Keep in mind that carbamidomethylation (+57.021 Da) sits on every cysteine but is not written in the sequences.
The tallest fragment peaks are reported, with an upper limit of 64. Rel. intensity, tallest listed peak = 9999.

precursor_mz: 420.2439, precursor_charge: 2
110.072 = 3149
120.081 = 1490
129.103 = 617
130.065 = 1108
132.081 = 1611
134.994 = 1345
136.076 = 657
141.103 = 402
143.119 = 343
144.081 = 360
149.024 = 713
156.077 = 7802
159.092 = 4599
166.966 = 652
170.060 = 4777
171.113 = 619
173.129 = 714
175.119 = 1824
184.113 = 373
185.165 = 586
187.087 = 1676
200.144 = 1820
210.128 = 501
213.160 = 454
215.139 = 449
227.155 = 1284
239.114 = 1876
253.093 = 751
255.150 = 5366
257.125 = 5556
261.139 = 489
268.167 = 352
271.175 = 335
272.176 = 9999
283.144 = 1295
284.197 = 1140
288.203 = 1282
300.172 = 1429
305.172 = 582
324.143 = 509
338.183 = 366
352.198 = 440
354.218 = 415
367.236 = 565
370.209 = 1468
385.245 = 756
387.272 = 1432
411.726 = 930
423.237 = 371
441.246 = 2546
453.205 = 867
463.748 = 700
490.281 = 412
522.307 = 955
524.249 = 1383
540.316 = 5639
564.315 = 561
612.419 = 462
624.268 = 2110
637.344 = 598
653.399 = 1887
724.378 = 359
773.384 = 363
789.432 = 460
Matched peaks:
- y1, 156.08
- y2, 257.13
- y3, 370.21
- y4, 441.25
- y5, 540.32
- y6, 653.40
- b2, 300.17
- y2-18, 239.11
- y3-18, 352.20
- y4-18, 423.24
- y5-18, 522.31
- a2, 272.18
- precursor-17(2+), 411.73
- VA-28 internal, 143.12
- VA internal, 171.11
- IV-28 internal, 185.17
- IV internal, 213.16
- LT internal, 215.14
- IVA internal, 284.20
- VALT internal, 385.25
- immonium H, 110.07
- immonium W, 159.09
Candidates, best first:
* WIVALTH (0.99)
PTMs: none; Formula: C41H62N10O9; Theoretical neutral mass: 838.4701 Da; Share of listed intensity explained: 55%; Cleavages seen: 6 of 6; Source protein: Rho guanine nucleotide exchange factor 16 (ARHGEF16, Q5VV41); Position in protein: 611-617; Observed mass: 838.473 Da

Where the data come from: organism=Homo sapiens. Fragmentation by HCD.